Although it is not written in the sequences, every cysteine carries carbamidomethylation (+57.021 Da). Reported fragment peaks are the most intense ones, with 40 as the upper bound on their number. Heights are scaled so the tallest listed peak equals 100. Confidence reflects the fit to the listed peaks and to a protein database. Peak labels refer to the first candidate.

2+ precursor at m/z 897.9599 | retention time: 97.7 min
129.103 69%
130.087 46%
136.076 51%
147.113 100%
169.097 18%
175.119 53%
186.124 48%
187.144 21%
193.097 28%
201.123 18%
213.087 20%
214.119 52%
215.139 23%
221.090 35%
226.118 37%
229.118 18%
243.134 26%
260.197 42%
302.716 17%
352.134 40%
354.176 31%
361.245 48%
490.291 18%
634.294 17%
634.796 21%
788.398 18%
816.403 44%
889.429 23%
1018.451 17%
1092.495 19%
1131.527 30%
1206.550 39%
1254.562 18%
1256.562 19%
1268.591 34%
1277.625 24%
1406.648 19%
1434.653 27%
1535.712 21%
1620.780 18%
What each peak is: y1 +K (147.113); y2 +L (260.197); y3 +T (361.245); y4 +E (490.291); b2 +GY (221.090); b3 +M (352.134); b9 (1092.495); b10 +N (1206.550); b12 +VE (1434.653); b13 +T (1535.712); y1-H2O (129.103); y1-NH3 (130.087); b14-NH3++ (816.403); a2 (193.097); precursor-NH3++ (889.429); internal NV-CO (186.124); internal TL-CO (187.144); internal LD-CO (201.123); internal NV (214.119); internal TL (215.139); internal LD (229.118); imm. Y (136.076)
Peptide: GYMLLDRENNVETLK - 0.99
Mods: none | Molecular formula: C77H127N21O26S | Precursor mass error: +3.9 ppm | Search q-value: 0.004 | Protein: Fatty acid synthase (fasn-1, P91871) | Location: 504-518 | Measured neutral mass: 1793.905 Da | Residues whose order the peaks leave open: G1-Y2, L4-N9

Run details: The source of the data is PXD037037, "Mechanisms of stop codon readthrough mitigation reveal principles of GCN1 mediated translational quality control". Species in the dataset: Caenorhabditis elegans and Homo sapiens. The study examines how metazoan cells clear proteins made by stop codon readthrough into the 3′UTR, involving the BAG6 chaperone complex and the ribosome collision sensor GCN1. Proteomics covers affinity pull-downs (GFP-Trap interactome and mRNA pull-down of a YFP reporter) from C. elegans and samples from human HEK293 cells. The enzyme used for digestion was trypsin. Spectra were acquired by HCD fragmentation; the instrument was Q Exactive HF.